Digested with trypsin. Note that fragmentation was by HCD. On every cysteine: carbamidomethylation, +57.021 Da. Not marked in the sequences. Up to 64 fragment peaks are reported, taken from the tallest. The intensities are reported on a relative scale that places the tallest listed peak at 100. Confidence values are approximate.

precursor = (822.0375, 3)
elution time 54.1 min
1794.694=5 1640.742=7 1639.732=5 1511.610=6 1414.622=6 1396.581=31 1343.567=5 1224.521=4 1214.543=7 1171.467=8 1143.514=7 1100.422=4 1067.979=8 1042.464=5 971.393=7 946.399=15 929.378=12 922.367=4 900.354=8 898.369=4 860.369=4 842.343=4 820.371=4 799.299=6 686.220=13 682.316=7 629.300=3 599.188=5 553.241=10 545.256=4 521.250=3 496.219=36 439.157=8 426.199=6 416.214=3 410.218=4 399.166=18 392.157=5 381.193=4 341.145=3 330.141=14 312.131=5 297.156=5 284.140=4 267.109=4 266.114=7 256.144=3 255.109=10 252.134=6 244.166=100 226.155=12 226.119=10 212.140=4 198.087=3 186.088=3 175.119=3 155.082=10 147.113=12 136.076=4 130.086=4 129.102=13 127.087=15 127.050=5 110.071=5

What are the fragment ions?
147.11 y1
244.17 y2
416.21 y4
545.26 y5
682.32 y6
842.34 y7
929.38 y8
1042.46 y9
1143.51 y10
1214.54 y11
1414.62 y13
1639.73 y15
820.37 y15^2
1067.98 y19^2
330.14 b4
129.10 y1-H2O
130.09 y1-NH3
226.16 y2-H2O
127.05 b2-H2O
255.11 b3-H2O
312.13 b4-H2O
127.09 int GP-CO
155.08 int GP
186.09 int QG
226.12 int PQ
252.13 int GPP
256.14 int PW-CO
267.11 int HE
284.14 int PW
297.16 int PQA
341.15 int DPQ
381.19 int PPW
399.17 int PWD
426.20 int PQAE
439.16 int HEGD
496.22 int PPWD
110.07 imm. H
1640.74 y15 13C

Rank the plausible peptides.
GSQGPPWDPQAEATLSCHEGDPK, 0.90